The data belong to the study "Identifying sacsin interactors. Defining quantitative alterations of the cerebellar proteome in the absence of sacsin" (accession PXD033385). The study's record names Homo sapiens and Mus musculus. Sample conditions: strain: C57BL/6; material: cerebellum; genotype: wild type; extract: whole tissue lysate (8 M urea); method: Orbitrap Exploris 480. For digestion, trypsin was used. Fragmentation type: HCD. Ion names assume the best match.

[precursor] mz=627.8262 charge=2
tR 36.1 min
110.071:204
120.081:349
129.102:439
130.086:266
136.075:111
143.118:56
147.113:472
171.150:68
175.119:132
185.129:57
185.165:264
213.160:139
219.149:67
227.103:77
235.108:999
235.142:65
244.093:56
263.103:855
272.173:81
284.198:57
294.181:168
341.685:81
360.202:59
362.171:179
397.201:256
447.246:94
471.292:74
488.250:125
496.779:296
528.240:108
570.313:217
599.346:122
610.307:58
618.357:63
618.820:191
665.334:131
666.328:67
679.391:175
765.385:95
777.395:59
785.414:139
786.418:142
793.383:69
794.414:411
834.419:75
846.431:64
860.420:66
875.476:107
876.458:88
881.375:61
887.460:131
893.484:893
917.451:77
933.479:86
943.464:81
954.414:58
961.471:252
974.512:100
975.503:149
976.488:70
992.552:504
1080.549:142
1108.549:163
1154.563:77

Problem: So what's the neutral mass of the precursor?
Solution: 1253.638 Da; that is (m/z − 1.00728) times 2.

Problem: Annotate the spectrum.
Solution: y1 +K at 147.113 | y2 +F at 294.181 | y6 at 679.391 | y7 +D at 794.414 | y8 +V at 893.484 | y8^2 at 447.246 | y9 +V at 992.552 | y9^2 at 496.779 | y10^2 +F at 570.313 | b2 +DF at 263.103 | b3 +V at 362.171 | b8 at 860.420 | b9 +T at 961.471 | b10 +F at 1108.549 | y1-H2O at 129.102 | y1-NH3 at 130.086 | y7-NH3 at 777.395 | y8-H2O at 875.476 | y8-NH3 at 876.458 | b9-H2O at 943.464 | a2 at 235.108 | a9 at 933.479 | a10 at 1080.549 | p-H2O^2 at 618.820 | Imm-F at 120.081

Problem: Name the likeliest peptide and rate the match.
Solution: DFVVDRAGTFK
Confidence: 0.99

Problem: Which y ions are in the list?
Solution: y1, y2, y6, y7, y8, y9 and y10.

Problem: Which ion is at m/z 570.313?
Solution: For m/z 570.313, the assignment is y10^2: the last 10 residues (FVVDRAGTFK), charge 2+.